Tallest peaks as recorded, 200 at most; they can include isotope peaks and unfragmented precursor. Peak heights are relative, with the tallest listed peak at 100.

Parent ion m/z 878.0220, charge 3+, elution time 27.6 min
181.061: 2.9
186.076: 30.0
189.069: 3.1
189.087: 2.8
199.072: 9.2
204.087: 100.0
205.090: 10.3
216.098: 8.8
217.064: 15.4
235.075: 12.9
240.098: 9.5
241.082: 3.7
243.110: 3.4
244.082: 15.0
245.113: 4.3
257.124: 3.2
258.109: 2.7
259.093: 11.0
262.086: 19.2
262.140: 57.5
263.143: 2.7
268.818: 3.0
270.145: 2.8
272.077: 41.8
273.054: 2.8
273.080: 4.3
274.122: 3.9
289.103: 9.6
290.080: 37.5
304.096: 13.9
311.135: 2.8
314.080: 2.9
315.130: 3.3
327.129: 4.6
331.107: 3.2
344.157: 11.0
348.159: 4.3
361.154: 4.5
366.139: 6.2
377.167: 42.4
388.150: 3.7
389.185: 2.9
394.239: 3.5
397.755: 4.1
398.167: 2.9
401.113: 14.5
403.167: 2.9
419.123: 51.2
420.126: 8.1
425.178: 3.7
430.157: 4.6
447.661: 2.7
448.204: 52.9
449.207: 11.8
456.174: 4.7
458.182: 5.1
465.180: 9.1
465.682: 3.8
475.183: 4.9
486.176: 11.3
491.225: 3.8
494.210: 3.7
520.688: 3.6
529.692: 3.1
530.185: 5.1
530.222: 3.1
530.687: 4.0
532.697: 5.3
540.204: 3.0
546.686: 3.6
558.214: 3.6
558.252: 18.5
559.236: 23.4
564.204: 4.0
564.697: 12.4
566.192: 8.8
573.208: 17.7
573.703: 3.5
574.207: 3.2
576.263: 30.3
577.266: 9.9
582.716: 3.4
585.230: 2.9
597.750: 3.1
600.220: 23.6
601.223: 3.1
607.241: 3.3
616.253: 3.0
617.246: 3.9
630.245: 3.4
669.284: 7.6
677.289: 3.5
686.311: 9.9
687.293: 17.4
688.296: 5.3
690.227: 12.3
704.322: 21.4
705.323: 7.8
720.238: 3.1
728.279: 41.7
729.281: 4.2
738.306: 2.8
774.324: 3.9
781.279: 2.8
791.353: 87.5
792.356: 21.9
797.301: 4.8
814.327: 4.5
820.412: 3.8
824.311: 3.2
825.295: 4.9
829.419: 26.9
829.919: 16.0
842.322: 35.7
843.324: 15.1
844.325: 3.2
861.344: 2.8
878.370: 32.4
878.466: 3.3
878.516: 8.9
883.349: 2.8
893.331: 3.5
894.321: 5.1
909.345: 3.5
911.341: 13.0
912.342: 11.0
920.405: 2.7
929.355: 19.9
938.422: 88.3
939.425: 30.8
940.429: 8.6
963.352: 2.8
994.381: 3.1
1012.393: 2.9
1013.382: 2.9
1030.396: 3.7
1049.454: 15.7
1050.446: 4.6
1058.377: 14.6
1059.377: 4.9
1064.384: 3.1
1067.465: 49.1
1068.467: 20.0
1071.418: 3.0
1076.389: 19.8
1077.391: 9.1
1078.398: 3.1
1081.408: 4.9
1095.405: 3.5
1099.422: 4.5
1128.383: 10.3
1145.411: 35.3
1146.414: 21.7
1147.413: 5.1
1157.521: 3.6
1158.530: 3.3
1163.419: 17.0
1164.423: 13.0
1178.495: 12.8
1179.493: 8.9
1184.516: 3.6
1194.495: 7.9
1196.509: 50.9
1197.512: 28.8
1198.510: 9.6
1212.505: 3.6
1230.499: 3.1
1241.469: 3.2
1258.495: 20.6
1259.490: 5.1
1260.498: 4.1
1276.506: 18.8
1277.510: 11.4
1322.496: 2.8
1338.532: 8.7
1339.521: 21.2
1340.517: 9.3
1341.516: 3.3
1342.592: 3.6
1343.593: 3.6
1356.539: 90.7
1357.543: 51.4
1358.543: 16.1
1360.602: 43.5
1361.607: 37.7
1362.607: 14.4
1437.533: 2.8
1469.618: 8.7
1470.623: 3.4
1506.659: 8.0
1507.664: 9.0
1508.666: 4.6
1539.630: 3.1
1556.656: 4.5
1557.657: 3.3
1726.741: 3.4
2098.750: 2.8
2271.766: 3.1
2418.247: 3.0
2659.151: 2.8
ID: STC[Carbamidomethyl]HNQNSM[Oxidation]SIC[Carbamidomethyl]EEFSQQADDK (99%)
Elemental formula: C102H158N32O44S3 | Mass error: +6.5 ppm | Matched intensity: 70% | Bond coverage: 18 of 21 | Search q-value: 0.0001
Peak assignments: y(2) (262.14); y(3) (377.17); y(4) (448.20); y(5) (576.26); y(6) (704.32); y(7) (791.35); y(8) (938.42); y(9) (1067.47); y(10) (1196.51); y(11) (1356.54); y(12) (1469.62); y(13) (1556.66); b(2) (189.09); b(4) (486.18); b(5) (600.22); b(6) (728.28); b(7) (842.32); b(8) (929.36); b(8)²⁺ (465.18); b(9) (1076.39); b(10) (1163.42); b(11) (1276.51); y(2)-NH3 (245.11); y(5)-H2O (558.25); y(5)-NH3 (559.24); y(6)-H2O (686.31); y(6)-NH3 (687.29); y(7)-NH3 (774.32); y(8)-H2O (920.41); y(9)-H2O (1049.45); y(10)-H2O (1178.50); y(11)-H2O (1338.53); y(11)-NH3 (1339.52); y(13)-NH3 (1539.63); b(3)-H2O (331.11); b(7)-H2O (824.31); b(7)-NH3 (825.30); b(8)-H2O (911.34); b(8)-H2O²⁺ (456.17); b(9)-CH4SO (1012.39); b(9)-H2O (1058.38); b(9)-H2O²⁺ (529.69); b(9)-NH3²⁺ (530.19); b(10)-CH4SO (1099.42); b(10)-H2O (1145.41); b(10)-H2O²⁺ (573.21); b(11)-CH4SO (1212.51); b(11)-H2O (1258.50); b(11)-NH3²⁺ (630.25); a(4) (458.18); a(7) (814.33); internal SQ (216.10); internal SM[Oxidation]-H2O (217.06); internal SM[Oxidation] (235.08); internal EE-H2O (241.08); internal NQ (243.11); internal QQ (257.12); internal EE (259.09); internal TC[Carbamidomethyl] (262.09); internal IC[Carbamidomethyl] (274.12); internal C[Carbamidomethyl]E (290.08); internal QAD (315.13); internal SQQ (344.16); internal M[Oxidation]SI (348.16); internal SIC[Carbamidomethyl] (361.15); internal C[Carbamidomethyl]EE-H2O (401.11); internal IC[Carbamidomethyl]E (403.17); internal C[Carbamidomethyl]EE (419.12); internal QADD (430.16); internal FSQQ (491.23); internal HNQN (494.21); internal C[Carbamidomethyl]EEF (566.19); y(2) 13C (263.14); internal C[Carbamidomethyl]EE 13C (420.13); y(4) 13C (449.21); b(8)²⁺ 13C (465.68); b(9)-NH3²⁺ 13C (530.69); y(5) 13C (577.27); b(5) 13C (601.22); y(6)-NH3 13C (688.30); y(6) 13C (705.32); b(6) 13C (729.28); y(7) 13C (792.36); b(7) 13C (843.32); b(7) 13C2 (844.33); b(8)-H2O 13C (912.34); y(8) 13C (939.43); y(8) 13C2 (940.43); b(9)-H2O 13C (1059.38); y(9) 13C (1068.47); b(9) 13C (1077.39); b(9) 13C2 (1078.40); b(10)-H2O 13C (1146.41); b(10)-H2O 13C2 (1147.41); b(10) 13C (1164.42); y(10)-H2O 13C (1179.49); y(10) 13C (1197.51); y(10) 13C2 (1198.51); b(11)-H2O 13C (1259.49); b(11)-H2O 13C2 (1260.50); b(11) 13C (1277.51); y(11)-NH3 13C (1340.52); y(11)-NH3 13C2 (1341.52); y(11) 13C (1357.54); y(11) 13C2 (1358.54); y(12) 13C (1470.62); y(13) 13C (1557.66)

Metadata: Protease used: trypsin. Data were collected with CID fragmentation on Q Exactive HF.